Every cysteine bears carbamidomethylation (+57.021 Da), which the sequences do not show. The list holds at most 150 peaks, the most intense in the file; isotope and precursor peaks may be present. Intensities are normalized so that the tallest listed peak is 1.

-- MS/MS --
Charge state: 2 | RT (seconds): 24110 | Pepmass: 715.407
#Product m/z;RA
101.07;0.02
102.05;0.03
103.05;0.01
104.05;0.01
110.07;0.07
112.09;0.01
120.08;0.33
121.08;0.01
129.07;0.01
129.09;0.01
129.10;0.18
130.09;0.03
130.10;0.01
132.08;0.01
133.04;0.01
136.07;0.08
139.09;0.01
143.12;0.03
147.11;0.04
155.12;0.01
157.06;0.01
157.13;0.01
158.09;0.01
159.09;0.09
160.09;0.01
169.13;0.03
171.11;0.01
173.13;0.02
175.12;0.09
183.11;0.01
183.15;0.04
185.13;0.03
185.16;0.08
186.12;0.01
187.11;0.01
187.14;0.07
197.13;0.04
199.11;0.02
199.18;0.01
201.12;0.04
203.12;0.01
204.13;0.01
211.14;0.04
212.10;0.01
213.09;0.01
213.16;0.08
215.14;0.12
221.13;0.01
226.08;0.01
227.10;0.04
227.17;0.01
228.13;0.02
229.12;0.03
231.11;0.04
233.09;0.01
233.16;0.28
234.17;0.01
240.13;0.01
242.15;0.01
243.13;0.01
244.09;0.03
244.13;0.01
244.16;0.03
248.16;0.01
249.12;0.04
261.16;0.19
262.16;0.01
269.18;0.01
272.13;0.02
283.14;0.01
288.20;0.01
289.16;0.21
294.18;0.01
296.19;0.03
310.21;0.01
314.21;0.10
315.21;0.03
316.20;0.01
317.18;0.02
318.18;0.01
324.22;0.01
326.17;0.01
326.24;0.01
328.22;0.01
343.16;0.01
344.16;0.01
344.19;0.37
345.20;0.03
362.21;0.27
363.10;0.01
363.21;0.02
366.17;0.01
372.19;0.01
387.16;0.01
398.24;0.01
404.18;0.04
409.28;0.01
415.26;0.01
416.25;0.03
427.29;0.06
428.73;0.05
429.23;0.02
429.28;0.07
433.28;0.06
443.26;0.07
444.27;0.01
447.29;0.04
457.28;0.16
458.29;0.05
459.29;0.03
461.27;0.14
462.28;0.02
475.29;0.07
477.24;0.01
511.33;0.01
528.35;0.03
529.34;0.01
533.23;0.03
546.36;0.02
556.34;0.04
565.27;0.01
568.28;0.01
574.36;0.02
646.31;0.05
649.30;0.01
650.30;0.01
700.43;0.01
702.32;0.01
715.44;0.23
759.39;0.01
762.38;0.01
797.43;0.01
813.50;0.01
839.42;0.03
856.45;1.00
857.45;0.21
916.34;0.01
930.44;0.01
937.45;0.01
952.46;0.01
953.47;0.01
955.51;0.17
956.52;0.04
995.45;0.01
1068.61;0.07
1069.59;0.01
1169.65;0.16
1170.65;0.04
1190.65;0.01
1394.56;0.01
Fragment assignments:
- y1 +R, 175.12
- y2 +N, 289.16
- y3 +D, 404.18
- y4 +E, 533.23
- y5 +L, 646.31
- y6 +L, 759.39
- y7 +P, 856.45
- y7²⁺, 428.73
- y8 +V, 955.51
- y9 +L, 1068.61
- y10 +T, 1169.65
- b2 +IF, 261.16
- b3 +T, 362.21
- b4 +L, 475.29
- b5 +V, 574.36
- y1-NH3, 158.09
- y2-NH3, 272.13
- y3-NH3, 387.16
- y7-NH3, 839.42
- b3-H2O, 344.19
- b4-H2O, 457.28
- b5-H2O, 556.34
- a2, 233.16
- a4, 447.29
- a5, 546.36
- VP-CO internal, 169.13
- PL-CO internal, 183.15
- LV-CO internal, 185.16
- TL-CO internal, 187.14
- VP internal, 197.13
- LL-CO internal, 199.18
- PL internal, 211.14
- LV internal, 213.16
- TL internal, 215.14
- FT-CO internal, 221.13
- LL internal, 227.17
- FT-H2O internal, 231.11
- LE internal, 243.13
- FT internal, 249.12
- TLV-H2O internal, 296.19
- LVP internal, 310.21
- TLV internal, 314.21
- PLL internal, 324.22
- FTLV internal, 461.27
- immonium E, 102.05
- immonium R-NH3, 112.09
- immonium F, 120.08
- immonium F 13C, 121.08
- a2 13C, 234.17
- b2 13C, 262.16
- TLV internal 13C, 315.21
- b3-H2O 13C, 345.20
- b3 13C, 363.21
- y7²⁺ 13C, 429.23
- FTLV internal 13C, 462.28
- y7 13C, 857.45
- y8 13C, 956.52
- y10 13C, 1170.65
Proposed sequence: IFTLVPLLEDNR
Certainty: 99%
Modified residues: none | Molecular formula: C66H108N16O19 | Monoisotopic mass: 1428.7977 Da | Share of listed intensity explained: 72% | Cleavages seen: 10 of 11 | Protein match: Arrestin C-terminal-like domain-containing protein (TRIADDRAFT_64255, B3S7M0) | Position in protein: 290-301 | Measured neutral mass: 1428.799 Da | Order not shown by the fragments: I1-F2

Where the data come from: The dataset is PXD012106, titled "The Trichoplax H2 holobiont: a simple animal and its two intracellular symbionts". Sampled organism(s): Trichoplax sp. H2. Recorded for this sample: material: whole animals. Cleaved with trypsin. The peptide ions were fragmented by HCD; the mass spectrometer was Q Exactive.